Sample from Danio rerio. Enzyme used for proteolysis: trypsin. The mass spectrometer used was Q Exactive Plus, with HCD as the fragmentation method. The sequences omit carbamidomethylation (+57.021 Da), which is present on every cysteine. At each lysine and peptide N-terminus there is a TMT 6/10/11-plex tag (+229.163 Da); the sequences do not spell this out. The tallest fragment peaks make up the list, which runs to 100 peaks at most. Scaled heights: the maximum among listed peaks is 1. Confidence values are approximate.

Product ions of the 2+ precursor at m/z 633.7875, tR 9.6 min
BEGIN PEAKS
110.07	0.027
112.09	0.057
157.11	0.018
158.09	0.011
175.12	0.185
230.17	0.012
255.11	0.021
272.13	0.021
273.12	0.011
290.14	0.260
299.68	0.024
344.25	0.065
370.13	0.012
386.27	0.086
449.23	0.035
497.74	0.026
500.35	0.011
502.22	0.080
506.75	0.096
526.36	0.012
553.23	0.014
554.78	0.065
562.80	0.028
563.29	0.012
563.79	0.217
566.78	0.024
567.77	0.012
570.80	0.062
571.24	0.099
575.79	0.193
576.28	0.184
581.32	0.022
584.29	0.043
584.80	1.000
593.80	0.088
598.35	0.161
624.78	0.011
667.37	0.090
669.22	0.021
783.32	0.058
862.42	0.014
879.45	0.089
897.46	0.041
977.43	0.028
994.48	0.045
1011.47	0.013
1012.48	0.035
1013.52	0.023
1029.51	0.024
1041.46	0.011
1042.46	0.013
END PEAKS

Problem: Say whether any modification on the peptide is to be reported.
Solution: Yes, namely phosphorylation on S4.

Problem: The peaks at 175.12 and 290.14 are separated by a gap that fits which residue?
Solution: A residue mass of 115.03, that of aspartate (D), matches the observed gap of 115.02.

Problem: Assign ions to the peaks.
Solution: 584.80: precursor-H3PO4 2+; 290.14: y2; 175.12: y1; 598.35: b3; 571.24: y5-H3PO4; 667.37: b4-H3PO4; 879.45: b6-H3PO4; 386.27: b1; 502.22: y4; 783.32: y7-H3PO4; 112.09: imm. R-NH3; 994.48: b7-H3PO4; 977.43: b6; 497.74: b7-H3PO4 2+; 581.32: b3-NH3; 669.22: y5; 272.13: y2-H2O; 157.11: y1-H2O; 230.17: cleaved tag; 273.12: y2-NH3; 158.09: y1-NH3; 624.78: precursor-H2O 2+

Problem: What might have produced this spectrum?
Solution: RPDS(+79.97)PDDR
Posterior probability: 99%

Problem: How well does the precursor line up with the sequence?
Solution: The m/z calculates to 633.7875, so the error is 0.0 ppm.